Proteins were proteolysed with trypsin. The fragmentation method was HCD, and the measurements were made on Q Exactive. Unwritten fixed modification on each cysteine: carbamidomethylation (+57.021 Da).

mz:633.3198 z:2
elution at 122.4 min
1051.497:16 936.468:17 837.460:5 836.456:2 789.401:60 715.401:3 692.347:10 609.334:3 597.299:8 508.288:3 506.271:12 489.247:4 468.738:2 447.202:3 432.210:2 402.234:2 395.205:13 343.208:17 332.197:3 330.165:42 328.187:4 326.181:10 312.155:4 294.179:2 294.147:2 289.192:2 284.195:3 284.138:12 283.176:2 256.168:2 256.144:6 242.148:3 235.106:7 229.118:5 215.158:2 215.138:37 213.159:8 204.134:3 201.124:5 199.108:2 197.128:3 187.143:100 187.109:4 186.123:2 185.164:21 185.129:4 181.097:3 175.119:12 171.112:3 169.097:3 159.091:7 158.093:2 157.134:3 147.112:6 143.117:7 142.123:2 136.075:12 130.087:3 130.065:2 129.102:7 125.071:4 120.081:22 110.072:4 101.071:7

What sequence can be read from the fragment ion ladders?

Neutral precursor mass: 1264.625 Da, from m/z 633.3198 at charge 2+.

In the y series, reading runs from the C-terminus and begins at water plus a proton (19.018):
y1 175.119: +156.101 = R
y3 343.208: +168.089 = perhaps A + P (order unknown)
y4 506.271: +163.063 = Y
y5 692.347: +186.076 = W
y6 789.401: +97.054 = P
y7 936.468: +147.067 = F
y8 1051.497: +115.029 = D
From the last y ion to the intact peptide (MH+): 214.14 = perhaps L/I + T (order unknown)

Series: b; read from: N-terminus; start: a proton (1.007):
b2 215.138: +214.131 = perhaps L/I + T (order unknown)
b3 330.165: +115.027 = D

Partial sequence: <214.131>DFPWY<168.089>R.

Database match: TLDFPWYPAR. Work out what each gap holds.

The gap of 214.131 is TL, calculated 214.132.
The gap of 168.089 is PA, calculated 168.090.
Its calculated mass is 1264.624 Da, and the precursor gives 1264.625.

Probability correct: 99%
Explained peaks: a2 187.143 | y6 789.401 | b3 330.165 | b2 215.138 | Imm-F 120.081 | y3 343.208 | y7 936.468 | y8 1051.497 | y6²⁺ 395.205 | y1 175.119 | int(PW) 284.138 | y4 506.271 | Imm-Y 136.075 | y5 692.347 | y3-NH3 326.181 | Imm-W 159.091 | int(PW-CO) 256.144 | int(LD) 229.118 | int(LD-CO) 201.124 | b3-H2O 312.155 | y4-NH3 489.247 | int(PA) 169.097 | int(PWY) 447.202 | b2-H2O 197.128 | y7²⁺ 468.738 | y1-NH3 158.093